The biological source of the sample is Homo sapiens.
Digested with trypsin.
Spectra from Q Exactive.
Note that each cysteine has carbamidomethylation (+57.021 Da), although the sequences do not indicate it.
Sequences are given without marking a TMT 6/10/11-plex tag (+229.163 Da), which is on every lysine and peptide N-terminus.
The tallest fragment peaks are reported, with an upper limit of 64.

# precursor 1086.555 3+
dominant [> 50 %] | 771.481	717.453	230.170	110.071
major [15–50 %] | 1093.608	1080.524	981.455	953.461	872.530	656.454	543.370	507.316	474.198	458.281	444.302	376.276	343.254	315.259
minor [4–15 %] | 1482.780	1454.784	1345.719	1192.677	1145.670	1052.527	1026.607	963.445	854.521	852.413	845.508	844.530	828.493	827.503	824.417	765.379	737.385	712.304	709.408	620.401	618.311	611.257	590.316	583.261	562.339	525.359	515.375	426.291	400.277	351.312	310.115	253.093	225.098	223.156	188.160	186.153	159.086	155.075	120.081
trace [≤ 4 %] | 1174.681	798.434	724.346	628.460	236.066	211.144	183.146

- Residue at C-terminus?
  K = lysine.

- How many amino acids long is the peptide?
  Residue count: 24.

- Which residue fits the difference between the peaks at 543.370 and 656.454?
  Difference 113.084, in line with leucine or isoleucine (L/I) (residue mass 113.084).

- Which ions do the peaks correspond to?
  110.071 (imm H); 120.081 (imm F); 211.144 (PI internal); 225.098 (DH-CO internal); 230.170 (intact tag); 253.093 (DH internal); 310.115 (GDH internal); 315.259 (a1); 343.254 (b1); 376.276 (y1); 426.291 (b2-H2O); 444.302 (b2); 474.198 (PGFGD internal); 507.316 (y2); 515.375 (a3); 525.359 (b3-H2O); 543.370 (b3); 611.257 (PGFGDH internal); 620.401 (y3); 628.460 (a4); 656.454 (b4); 717.453 (y4); 771.481 (b5); 798.434 (b13(2+)); 828.493 (y5-NH3); 844.530 (a6); 845.508 (y5); 854.521 (b6-H2O); 872.530 (b6); 1026.607 (b8); 1345.719 (b11); 1454.784 (a12); 1482.780 (b12)

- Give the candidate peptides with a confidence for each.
  LTVIDTPGFGDHINNENCWQPIMK
Match confidence: confident, 99%
Competing matches: n/a

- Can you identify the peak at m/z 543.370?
  The signal at m/z 543.370 corresponds to b3, namely the first 3 residues (LTV), charge 1+.

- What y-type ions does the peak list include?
  y1, y2, y3, y4 and y5.

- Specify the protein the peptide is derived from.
  Septin-9 (SEPTIN9, Q9UHD8), residues 358 to 381.

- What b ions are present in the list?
  b1, b2, b3, b4, b5, b6, b8, b11, b12 and b13.